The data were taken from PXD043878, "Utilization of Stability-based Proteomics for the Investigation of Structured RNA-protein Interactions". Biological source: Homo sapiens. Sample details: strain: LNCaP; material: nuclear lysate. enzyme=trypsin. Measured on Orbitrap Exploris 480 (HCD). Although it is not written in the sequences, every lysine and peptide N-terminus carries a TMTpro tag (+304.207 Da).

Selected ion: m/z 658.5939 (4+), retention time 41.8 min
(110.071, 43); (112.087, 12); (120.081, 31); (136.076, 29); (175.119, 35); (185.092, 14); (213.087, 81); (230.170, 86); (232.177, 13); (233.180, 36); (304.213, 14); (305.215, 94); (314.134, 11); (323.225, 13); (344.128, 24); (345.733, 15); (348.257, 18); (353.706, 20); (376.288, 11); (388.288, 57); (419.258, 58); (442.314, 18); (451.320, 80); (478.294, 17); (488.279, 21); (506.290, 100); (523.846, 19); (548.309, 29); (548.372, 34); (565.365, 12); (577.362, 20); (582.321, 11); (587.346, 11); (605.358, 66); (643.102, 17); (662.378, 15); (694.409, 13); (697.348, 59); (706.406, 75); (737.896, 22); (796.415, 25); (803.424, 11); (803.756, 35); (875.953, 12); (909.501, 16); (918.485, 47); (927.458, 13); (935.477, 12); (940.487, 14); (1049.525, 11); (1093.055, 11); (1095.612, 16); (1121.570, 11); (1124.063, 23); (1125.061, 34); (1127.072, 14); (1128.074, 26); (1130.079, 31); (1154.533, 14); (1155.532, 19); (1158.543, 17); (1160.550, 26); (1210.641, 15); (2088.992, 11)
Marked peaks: 451.320 -> y1, 442.314 -> y2(2+), 523.846 -> y3(2+), 419.258 -> b1, 506.290 -> b2, 605.358 -> b3, 706.406 -> b4, 918.485 -> b6, 1049.525 -> b7, 488.279 -> b2-H2O, 587.346 -> b3-H2O, 478.294 -> a2, 577.362 -> a3, 314.134 -> int TPD, 344.128 -> int PDM, 136.076 -> Y immonium, 305.215 -> intact tag
ID: NSVTPDMMEEM(ox)YKK
How sure: possible
Alternative assignments: NSVTPDMM(ox)EEMYKK, unlikely
Source protein: Large ribosomal subunit protein uL18 (RPL5, P46777)
Protein's organism: Homo sapiens
Precursor neutral mass: 2630.346 Da